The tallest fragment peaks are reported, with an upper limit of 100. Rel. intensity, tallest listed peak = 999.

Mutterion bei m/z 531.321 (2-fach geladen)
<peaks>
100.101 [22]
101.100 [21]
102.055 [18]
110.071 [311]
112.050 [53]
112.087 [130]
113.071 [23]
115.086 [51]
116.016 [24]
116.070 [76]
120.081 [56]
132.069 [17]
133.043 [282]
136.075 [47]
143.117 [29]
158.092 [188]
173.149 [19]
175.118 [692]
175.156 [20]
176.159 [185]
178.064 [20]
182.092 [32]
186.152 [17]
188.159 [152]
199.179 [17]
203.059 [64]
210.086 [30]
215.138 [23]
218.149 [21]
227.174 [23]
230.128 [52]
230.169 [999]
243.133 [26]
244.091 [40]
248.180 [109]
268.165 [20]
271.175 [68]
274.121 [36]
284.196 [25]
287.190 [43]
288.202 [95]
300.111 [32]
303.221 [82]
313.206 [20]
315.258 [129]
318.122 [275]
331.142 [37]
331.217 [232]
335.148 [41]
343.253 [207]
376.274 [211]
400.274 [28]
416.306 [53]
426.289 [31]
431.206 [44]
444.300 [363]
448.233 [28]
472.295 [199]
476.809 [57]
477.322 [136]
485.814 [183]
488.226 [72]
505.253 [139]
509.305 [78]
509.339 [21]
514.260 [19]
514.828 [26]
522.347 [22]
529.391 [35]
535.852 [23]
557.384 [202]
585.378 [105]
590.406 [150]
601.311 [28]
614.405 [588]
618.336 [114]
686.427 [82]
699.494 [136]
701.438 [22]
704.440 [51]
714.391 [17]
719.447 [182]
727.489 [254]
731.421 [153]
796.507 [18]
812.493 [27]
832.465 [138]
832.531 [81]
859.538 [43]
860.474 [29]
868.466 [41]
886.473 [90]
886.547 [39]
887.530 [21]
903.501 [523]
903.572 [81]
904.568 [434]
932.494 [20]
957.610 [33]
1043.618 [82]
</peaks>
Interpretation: (tmt)-TLIGLC(cam)R (firm, 99%)
Modifications: a TMT 6/10/11-plex tag on the N-terminus and carbamidomethylation on C6
Elemental formula: C43[13C]4H85N12[15N]O12S
Explained intensity: 49%
From protein: Importin N-terminal domain-containing protein (NEMVEDRAFT_v1g30364, A7RIM5)
Position in protein: 713-719
Species: Nematostella vectensis
Residues whose order the peaks leave open: none
Marked peaks: 112.09 [imm R-NH3]; 133.04 [imm C(cam)]; 158.09 [y1-NH3]; 175.12 [y1]; 230.17 [tag ion]; 284.20 [LIG internal]; 303.22 [a1]; 318.12 [y2-NH3]; 331.14 [GLC(cam) internal]; 331.22 [b1]; 335.15 [y2]; 416.31 [a2]; 426.29 [b2-H2O]; 431.21 [y3-NH3]; 444.30 [b2]; 448.23 [y3]; 488.23 [y4-NH3]; 505.25 [y4]; 529.39 [a3]; 557.38 [b3]; 601.31 [y5-NH3]; 614.41 [b4]; 618.34 [y5]; 699.49 [a5]; 714.39 [y6-NH3]; 727.49 [b5]; 731.42 [y6]

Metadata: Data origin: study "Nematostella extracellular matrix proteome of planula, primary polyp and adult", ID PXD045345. The sample was prepared from Nematostella vectensis. Sample details: material: decellularized mesoglea (extracellular matrix). Protease: trypsin. The mass spectrometer used for acquisition was Q Exactive.